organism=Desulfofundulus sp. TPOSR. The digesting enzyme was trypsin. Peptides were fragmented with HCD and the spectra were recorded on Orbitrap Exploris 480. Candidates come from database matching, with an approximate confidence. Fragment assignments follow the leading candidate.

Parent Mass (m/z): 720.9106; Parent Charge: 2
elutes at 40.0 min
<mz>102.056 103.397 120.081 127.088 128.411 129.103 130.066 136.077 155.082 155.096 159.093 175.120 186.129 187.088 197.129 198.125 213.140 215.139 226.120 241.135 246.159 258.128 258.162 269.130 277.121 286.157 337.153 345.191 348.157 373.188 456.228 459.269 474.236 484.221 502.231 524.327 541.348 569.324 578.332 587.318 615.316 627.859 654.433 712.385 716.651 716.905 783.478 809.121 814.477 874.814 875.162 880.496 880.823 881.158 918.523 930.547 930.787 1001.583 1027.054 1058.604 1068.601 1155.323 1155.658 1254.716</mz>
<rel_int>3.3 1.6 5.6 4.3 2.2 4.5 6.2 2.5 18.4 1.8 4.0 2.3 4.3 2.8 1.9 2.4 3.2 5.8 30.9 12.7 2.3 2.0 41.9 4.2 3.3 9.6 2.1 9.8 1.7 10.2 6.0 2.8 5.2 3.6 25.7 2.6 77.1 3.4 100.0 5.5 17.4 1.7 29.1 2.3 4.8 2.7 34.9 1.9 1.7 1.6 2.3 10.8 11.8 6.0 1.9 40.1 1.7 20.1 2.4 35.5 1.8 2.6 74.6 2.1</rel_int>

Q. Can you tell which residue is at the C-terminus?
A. R (arginine).

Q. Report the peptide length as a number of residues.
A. Residues: 13.

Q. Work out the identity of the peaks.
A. {"175.120": "y1 +R", "246.159": "y2 +A", "541.348": "y5 +PVV", "654.433": "y6 +I", "783.478": "y7 +E", "930.547": "y8 +F", "1001.583": "y9 +A", "1058.604": "y10 +G", "1155.658": "y11 +P", "578.332": "y11^2", "1254.716": "y12 +V", "286.157": "b2 +WV", "524.327": "y5-NH3", "569.324": "y11-H2O^2", "258.162": "a2", "127.088": "internal PG-CO", "155.082": "internal PG", "197.129": "internal VP", "226.120": "internal PGA", "277.121": "internal FE", "348.157": "internal AFE", "373.188": "internal PGAF", "502.231": "internal PGAFE", "615.316": "internal PGAFEI", "102.056": "imm(E)", "120.081": "imm(F)", "159.093": "imm(W)"}

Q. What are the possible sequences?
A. WVPGAFEIPVVAR (99%)

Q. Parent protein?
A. 6,7-dimethyl-8-ribityllumazine synthase (ribH, A0A1M6KFX8, Desulfofundulus thermosubterraneus), residues 53 to 65.

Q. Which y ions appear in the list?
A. y1, y2, y5, y6, y7, y8, y9, y10, y11 and y12.